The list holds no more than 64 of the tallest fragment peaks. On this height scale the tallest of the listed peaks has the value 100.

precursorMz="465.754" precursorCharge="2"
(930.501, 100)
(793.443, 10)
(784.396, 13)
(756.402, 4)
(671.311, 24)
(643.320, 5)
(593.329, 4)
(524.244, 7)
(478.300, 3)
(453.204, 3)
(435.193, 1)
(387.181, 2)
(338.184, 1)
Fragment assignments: 478.300 y4, 593.329 y5, 793.443 y6, 338.184 b2, 453.204 b3, 524.244 b4, 671.311 b5, 784.396 b6, 435.193 b3-H2O, 643.320 a5, 756.402 a6, 930.501 prec
Candidate: HK(lac)DAFLK
P(correct): 90%
Molecular formula: C43H67N11O12
Calculated monoisotopic mass: 929.4971 Da
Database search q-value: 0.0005
Organism: Mus musculus

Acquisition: In terms of species, the sample is from Mus musculus. Recorded for this sample: material: kidney. Enzymatic digestion was performed using trypsin. For these measurements the instrument was timsTOF Pro. Where isotope peaks gave a fragment's charge, it was converted to its singly charged m/z.